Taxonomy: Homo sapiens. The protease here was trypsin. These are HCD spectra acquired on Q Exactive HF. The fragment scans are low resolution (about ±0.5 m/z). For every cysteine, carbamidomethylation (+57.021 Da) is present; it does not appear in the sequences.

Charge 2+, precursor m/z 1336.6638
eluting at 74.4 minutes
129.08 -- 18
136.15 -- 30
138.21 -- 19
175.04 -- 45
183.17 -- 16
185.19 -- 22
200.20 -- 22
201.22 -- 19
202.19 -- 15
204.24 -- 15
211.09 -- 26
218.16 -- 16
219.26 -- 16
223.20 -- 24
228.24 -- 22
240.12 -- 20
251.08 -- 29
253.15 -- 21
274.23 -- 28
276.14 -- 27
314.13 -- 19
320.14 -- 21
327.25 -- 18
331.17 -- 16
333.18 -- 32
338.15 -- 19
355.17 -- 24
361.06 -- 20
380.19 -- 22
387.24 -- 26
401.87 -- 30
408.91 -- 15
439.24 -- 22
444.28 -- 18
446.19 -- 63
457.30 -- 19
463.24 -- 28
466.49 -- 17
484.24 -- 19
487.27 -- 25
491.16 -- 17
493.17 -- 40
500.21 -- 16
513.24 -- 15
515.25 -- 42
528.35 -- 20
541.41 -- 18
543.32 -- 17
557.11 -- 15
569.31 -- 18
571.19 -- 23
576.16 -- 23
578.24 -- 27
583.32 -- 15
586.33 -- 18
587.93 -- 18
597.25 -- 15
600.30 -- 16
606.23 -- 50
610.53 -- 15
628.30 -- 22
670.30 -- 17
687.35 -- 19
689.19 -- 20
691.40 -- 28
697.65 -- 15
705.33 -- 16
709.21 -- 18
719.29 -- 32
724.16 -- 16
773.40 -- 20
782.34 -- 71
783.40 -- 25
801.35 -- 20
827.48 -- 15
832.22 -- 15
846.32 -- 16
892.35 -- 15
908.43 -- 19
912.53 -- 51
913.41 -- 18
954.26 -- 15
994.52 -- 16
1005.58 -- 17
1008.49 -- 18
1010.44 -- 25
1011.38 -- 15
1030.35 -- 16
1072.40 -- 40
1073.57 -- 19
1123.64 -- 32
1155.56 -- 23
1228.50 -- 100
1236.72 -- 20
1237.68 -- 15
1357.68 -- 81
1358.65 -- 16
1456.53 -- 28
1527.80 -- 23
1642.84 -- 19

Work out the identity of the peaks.
175.04 is y_1 +R, 387.24 is y_3 +VL, 586.33 is y_5 +QA, 687.35 is y_6 +T, 912.53 is y_8 +PQ, 1072.40 is y_9 +C, 1228.50 is y_11 +GV, 1357.68 is y_12 +E, 1527.80 is y_14 +AV, 1642.84 is y_15 +D, 274.23 is b_2 +IC, 446.19 is b_4 +DG, 606.23 is b_5 +C, 719.29 is b_6 +I, 832.22 is b_7 +I, 1030.35 is b_9 +VV, 569.31 is y_5-NH3, 361.06 is a_3, 578.24 is a_5, 1073.57 is y_9+i, 1358.65 is y_12+i

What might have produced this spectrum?
ICDGCIIVVDAVEGVCPQTQAVLR
Match confidence: near certain